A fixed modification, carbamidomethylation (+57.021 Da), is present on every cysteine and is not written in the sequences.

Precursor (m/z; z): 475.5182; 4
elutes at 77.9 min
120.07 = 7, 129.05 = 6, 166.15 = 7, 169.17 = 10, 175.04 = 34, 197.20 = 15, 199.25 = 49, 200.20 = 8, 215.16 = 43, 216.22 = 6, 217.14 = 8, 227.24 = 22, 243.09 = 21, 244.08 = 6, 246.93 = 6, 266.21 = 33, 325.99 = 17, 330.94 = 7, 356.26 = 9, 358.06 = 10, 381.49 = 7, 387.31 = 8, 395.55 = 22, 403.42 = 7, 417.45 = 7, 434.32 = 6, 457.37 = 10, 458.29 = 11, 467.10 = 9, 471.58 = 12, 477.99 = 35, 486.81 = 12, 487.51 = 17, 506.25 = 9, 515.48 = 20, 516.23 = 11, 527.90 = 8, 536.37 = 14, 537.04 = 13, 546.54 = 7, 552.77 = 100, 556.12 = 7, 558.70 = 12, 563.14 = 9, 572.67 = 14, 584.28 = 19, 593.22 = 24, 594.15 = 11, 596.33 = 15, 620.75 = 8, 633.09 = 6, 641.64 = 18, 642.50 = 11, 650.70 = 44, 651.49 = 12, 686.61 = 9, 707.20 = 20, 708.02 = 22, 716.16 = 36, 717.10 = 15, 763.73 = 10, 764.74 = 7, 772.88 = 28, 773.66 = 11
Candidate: ILELMDLVGIRDAERR 99%
Modified residues: none; Chemical formula: C81H143N25O25S; Precursor error: +1.5 ppm; Share of listed intensity explained: 35%; Bonds covered: 11 of 15; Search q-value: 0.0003; Neutral mass: 1898.044 Da; Order not shown by the fragments: I10-D12, A13-E14
Peak assignments: 199.25 -> a2; 650.70 -> y11++; 716.16 -> y12++; 477.99 -> y12+++ or y8-H2O++; 175.04 -> y1; 266.21 -> y4++; 772.88 -> y13++; 593.22 -> y10++; 227.24 -> b2; 536.37 -> y9++; 486.81 -> y8++; 458.29 -> y7++; 356.26 -> b3; 166.15 -> y2++

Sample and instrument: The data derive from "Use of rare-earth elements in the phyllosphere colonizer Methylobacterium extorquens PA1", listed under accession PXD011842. The sample was obtained from Methylorubrum extorquens PA1. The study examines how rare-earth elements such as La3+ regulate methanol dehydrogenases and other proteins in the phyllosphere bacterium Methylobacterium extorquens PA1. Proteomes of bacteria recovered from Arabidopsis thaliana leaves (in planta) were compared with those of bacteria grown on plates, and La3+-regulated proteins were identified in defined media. Recorded for this sample: strain: PA1; material: bacterial cells. Protease used: trypsin. Mass spectrometer: Orbitrap Fusion. Fragmentation method: HCD. The fragment scans are low resolution (about ±0.5 m/z).